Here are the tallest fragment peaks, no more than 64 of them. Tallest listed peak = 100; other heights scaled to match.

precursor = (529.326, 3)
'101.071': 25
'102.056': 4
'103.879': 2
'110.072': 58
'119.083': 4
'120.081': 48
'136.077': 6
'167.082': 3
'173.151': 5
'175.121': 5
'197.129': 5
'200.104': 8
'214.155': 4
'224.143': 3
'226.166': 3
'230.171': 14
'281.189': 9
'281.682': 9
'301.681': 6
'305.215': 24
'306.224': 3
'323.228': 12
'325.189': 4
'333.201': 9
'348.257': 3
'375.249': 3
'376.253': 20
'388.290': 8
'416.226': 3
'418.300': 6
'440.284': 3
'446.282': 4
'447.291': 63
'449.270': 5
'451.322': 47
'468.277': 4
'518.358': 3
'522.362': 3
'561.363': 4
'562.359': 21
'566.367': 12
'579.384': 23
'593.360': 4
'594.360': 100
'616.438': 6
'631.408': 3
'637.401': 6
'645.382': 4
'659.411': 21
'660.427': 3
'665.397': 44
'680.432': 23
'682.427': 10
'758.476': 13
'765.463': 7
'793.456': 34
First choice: [+304.2071]-AAFAQLTQK[+304.2071]
Certainty: almost certain, 99%
Mods: a TMTpro tag on the N-terminus and a TMTpro tag on K9 | Explained intensity: 66% | Backbone bonds with an ion: 8 of 8
Fragment annotation: 451.322: y1+ | 226.166: y1++ | 579.384: y2+ | 680.432: y3+ | 376.253: b1+ | 447.291: b2+ | 594.360: b3+ | 665.397: b4+ | 793.456: b5+ | 562.359: y2-NH3+ | 281.682: y2-NH3++ | 348.257: a1+ | 566.367: a3+ | 637.401: a4+ | 765.463: a5+ | 200.104: int(AQ) | 101.071: Q immonium | 120.081: F immonium | 305.215: cleaved tag

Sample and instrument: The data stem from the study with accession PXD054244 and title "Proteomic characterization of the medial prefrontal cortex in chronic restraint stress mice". Taxonomy: Mus musculus. Sample details: material: medial prefrontal cortex. The protease here was trypsin. The data come from Orbitrap Fusion Lumos.